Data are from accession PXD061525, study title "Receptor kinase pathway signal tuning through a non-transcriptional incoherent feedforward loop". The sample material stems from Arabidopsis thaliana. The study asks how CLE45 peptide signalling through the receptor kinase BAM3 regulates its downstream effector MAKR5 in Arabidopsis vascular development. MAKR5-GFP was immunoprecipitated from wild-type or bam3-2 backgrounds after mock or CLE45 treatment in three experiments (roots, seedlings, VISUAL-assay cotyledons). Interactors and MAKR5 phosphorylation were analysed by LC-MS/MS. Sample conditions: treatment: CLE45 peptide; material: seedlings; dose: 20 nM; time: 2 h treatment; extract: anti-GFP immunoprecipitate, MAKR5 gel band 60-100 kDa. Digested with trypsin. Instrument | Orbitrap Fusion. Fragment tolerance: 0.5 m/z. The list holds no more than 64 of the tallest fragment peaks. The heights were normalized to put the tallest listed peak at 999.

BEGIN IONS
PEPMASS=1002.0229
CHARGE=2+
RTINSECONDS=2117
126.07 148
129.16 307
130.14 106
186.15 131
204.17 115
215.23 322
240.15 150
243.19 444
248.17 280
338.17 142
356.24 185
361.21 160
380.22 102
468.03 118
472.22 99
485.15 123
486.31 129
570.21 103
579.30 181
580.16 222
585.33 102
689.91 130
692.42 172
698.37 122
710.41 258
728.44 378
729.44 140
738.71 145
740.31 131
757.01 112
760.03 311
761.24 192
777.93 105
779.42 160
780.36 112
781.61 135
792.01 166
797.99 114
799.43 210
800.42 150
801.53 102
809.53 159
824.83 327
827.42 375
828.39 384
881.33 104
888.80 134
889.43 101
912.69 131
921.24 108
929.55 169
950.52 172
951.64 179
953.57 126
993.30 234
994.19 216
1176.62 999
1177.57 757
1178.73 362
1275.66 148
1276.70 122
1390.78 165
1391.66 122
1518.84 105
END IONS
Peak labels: 248.17 is y2 | 361.21 is y3 | 579.30 is y5 | 692.42 is y6 | 779.42 is y7 | 950.52 is y9 | 1176.62 is y11 | 1275.66 is y12 | 1390.78 is y13 | 1518.84 is y14 | 760.03 is y14++ | 824.83 is y15++ | 243.19 is b2 | 356.24 is b3 | 485.15 is b4 | 728.44 is b6 | 827.42 is b7 | 129.16 is y1-H2O | 338.17 is b3-H2O | 710.41 is b6-H2O | 809.53 is b7-H2O | 215.23 is a2 | 585.33 is a5 | 799.43 is a7 | 993.30 is precursor-H2O++ | 729.44 is b6 iso1 | 1177.57 is y11 iso1 | 1276.70 is y12 iso1 | 1391.66 is y13 iso1
Peptide call: ELLEKDVPEGNSLSMITK, near certain
Mods: none
Elemental formula: C86H147N21O31S
Calculated monoisotopic mass: 2002.0293 Da
Matched intensity: 59%
Backbone bonds with an ion: 12 of 17
Residues whose order the peaks leave open: E1-L2, P8-E9, G10-N11, S14-M15, T17-K18